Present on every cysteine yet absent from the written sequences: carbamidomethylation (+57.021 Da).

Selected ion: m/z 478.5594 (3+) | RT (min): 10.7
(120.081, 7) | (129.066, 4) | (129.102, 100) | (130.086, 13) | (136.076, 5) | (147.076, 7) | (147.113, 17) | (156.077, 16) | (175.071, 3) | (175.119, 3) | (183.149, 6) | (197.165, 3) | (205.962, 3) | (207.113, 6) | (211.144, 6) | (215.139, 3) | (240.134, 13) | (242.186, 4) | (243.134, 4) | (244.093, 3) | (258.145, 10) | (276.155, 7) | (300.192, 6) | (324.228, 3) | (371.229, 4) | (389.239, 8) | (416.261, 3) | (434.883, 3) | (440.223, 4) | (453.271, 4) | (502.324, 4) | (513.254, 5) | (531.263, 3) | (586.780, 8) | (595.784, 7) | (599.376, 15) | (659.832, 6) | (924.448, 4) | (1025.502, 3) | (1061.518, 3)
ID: SSSFTSGEREPLH
ID confidence: 90%
Alternatives: none found
Elemental formula: C60H92N18O23
Error: -1.3 ppm
Bonds covered: 4 of 12
Residues whose order the peaks leave open: S3-F4, S6-L12
Labelled peaks: y1 at 156.077, y8 at 924.448, y9 at 1025.502, y9 2+ at 513.254, b2 at 175.071, b3-H2O at 244.093, a2 at 147.076, immonium F at 120.081

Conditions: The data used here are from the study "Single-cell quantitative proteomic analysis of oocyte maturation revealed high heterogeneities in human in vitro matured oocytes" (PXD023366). organism=Homo sapiens. Conditions of this sample: material: oocyte (single cell); time: metaphase II; treatment: in vitro maturation. The peptides result from digestion with trypsin. Instrument: Q Exactive HF (fragmentation by HCD).